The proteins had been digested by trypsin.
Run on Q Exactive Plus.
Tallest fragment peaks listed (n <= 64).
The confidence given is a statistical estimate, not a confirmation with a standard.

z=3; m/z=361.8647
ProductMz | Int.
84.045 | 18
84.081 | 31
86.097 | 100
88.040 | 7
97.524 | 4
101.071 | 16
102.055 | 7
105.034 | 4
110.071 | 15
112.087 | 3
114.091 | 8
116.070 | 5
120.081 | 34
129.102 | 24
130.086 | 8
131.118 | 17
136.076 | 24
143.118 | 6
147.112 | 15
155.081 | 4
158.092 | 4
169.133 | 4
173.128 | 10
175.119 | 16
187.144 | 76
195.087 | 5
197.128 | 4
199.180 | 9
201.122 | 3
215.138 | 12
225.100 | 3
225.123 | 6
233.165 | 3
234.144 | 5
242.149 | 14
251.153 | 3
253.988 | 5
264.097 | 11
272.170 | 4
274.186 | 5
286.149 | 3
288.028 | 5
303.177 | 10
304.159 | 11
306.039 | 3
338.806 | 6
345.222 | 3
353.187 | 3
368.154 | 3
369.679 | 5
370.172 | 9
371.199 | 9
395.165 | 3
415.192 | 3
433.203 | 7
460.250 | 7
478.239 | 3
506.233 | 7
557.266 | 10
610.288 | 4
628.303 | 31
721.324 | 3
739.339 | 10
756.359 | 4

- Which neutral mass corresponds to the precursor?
  Evaluating 3 × (m/z − 1.00728) gives 1082.572 Da.

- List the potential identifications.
  #1 TLLQAADHSK, probability 99%

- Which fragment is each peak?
  imm Q-NH3 = 84.05 | imm K-NH3 = 84.08 | imm L/I = 86.10 | imm D = 88.04 | imm Q = 101.07 | imm H = 110.07 | y1-H2O = 129.10 | y1-NH3 = 130.09 | y1 = 147.11 | a2 = 187.14 | b2-H2O = 197.13 | b2 = 215.14 | y2 = 234.14 | int(LQ) = 242.15 | y7-H2O(2+) = 369.68 | y7-NH3(2+) = 370.17 | y3 = 371.20 | int(AADH) = 395.17 | y5 = 557.27 | y6-H2O = 610.29 | y6 = 628.30 | y7-NH3 = 739.34 | y7 = 756.36